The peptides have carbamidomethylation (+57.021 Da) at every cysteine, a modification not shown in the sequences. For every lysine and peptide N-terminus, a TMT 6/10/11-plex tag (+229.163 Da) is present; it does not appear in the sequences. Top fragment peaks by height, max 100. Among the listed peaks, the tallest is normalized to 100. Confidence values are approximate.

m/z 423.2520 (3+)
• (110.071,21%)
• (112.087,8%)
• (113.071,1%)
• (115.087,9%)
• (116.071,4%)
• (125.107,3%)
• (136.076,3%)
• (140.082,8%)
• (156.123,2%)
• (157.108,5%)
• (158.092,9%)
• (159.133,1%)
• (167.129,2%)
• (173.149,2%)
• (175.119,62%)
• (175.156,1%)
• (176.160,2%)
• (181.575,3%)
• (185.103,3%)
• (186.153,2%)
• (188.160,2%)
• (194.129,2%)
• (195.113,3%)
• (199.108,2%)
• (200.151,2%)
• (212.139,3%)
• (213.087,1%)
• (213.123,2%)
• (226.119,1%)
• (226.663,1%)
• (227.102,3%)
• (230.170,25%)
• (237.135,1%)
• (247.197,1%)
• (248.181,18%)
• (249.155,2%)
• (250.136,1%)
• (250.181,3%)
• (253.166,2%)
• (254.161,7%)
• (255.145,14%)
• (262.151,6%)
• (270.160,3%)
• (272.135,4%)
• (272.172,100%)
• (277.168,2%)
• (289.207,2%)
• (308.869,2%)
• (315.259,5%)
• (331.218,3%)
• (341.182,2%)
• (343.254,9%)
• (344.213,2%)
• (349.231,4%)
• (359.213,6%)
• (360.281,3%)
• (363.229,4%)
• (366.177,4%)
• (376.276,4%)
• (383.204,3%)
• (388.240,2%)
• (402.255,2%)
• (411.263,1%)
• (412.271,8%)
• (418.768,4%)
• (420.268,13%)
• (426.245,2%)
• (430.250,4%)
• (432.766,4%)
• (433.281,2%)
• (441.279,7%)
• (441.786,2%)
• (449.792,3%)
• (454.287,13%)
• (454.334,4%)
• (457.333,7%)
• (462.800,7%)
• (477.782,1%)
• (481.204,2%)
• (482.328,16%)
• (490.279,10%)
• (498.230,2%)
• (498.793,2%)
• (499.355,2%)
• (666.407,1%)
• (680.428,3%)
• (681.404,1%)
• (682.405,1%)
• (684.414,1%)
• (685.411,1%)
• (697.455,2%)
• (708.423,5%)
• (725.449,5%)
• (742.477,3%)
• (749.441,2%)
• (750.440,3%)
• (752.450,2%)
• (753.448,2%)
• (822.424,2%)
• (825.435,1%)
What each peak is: y2 (272.17), y1 (175.12), intact tag (230.17), b2-NH3 (482.33), y2-NH3 (255.15), b6-NH3^2 (490.28), b1 (343.25), y1-NH3 (158.09), Imm-R-NH3 (112.09), b5^2 (441.28), y2-H2O (254.16), a1 (315.26), y1-H2O (157.11), b4-NH3 (708.42), b4 (725.45), b4^2 (363.23), b5-NH3^2 (432.77), int RD (272.14), int PE (227.10), int RPE (383.20), b2^2 (250.18), int PERD (498.23), a4 (697.46), b6^2 (498.79), int PE-CO (199.11), b2 (499.36), int DP (213.09)
Matches: {"LRPERDPR": "confident, 98%"}
PTMs: only the fixed ones | Calculated monoisotopic mass: 1266.7360 Da | Intensity explained: 56% | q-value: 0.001 | Protein match: Transcription intermediary factor 1-beta (Trim28, Q62318) | Residues: 73-80 | Precursor neutral mass: 1266.734 Da | Stretches of unproven order: P3-E4

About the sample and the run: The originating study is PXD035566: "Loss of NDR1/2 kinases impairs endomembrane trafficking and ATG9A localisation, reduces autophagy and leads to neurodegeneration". Sampled organism(s): Mus musculus. The sample: strain: C57BL/6J background; material: hippocampus; time: postnatal day 20; extract: total proteome (phospho-enrichment flow-through), high-pH reversed-phase fraction; tmt mix: 5 control and 5 Ndr1/2 double knockout hippocampi; fraction: high-pH fraction 4. The proteins had been digested by trypsin. Acquired on Orbitrap Eclipse with HCD.